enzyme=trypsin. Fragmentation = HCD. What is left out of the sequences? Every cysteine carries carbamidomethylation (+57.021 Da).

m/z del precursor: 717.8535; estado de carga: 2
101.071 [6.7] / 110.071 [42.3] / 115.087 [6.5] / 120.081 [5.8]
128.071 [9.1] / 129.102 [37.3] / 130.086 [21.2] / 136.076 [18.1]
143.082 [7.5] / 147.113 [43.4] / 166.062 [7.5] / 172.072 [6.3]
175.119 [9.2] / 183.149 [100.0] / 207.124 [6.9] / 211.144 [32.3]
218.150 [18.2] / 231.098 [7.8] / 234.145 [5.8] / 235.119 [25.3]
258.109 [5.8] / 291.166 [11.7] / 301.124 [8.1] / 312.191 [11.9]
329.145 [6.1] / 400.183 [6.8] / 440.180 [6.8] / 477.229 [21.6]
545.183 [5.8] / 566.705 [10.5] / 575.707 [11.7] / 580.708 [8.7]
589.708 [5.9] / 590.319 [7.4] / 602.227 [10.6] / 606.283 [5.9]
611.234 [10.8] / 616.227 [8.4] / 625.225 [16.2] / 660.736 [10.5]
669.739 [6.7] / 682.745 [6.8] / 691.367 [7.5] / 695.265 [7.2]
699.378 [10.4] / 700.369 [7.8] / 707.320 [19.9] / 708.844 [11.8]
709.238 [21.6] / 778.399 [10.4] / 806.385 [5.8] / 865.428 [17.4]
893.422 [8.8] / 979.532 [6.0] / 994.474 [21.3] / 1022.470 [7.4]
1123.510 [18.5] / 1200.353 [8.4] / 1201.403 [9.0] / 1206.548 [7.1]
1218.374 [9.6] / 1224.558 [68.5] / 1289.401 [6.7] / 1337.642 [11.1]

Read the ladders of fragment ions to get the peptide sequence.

Precursor (2+) at m/z 717.8535: neutral mass 1433.692 Da.

y ions in order from the C-terminus, measured from water plus a proton (19.018):
y1 147.113: +128.095 = K
y2 234.145: +87.032 = S
y3 291.166: +57.021 = G
y? 477.229: +186.063 = perhaps W, or A + D, or E + G (order unknown)
y? 590.319: +113.090 = L/I
y? 691.367: +101.048 = T
y? 778.399: +87.032 = S
y? 865.428: +87.029 = S
y? 994.474: +129.046 = E
y? 1123.510: +129.036 = E
y? 1224.558: +101.048 = T
y? 1337.642: +113.084 = L/I
The last y ion falls 97.06 short of MH+, which corresponds to P

b series from the N-terminal end, starting value H+ (1.007):
b2 211.144: +210.137 = perhaps L/I + P (order unknown)
b3 312.191: +101.047 = T

Reading, N- to C-terminus: PLTEESSTL<gap 186.063>GSK (unresolved stretches are given as masses). L is written for L/I.

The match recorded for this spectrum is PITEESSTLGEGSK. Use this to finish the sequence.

186.063 = GE (calculated 186.064)
Whole peptide: calculated 1433.689 Da, measured 1433.692.

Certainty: 0.99
Matched peaks: 183.15: a2+, 1224.56: y12+, 147.11: y1+, 129.10: y1-H2O+, 211.14: b2+, 477.23: y5+, 994.47: y10+, 130.09: y1-NH3+, 1123.51: y11+, 865.43: y9+, 312.19: b3+, 708.84: parent-H2O++, 291.17: y3+, 1337.64: y13+, 778.40: y8+, 231.10: int TE, 691.37: y7+, 590.32: y6+, 1206.55: y12-H2O+, 234.15: y2+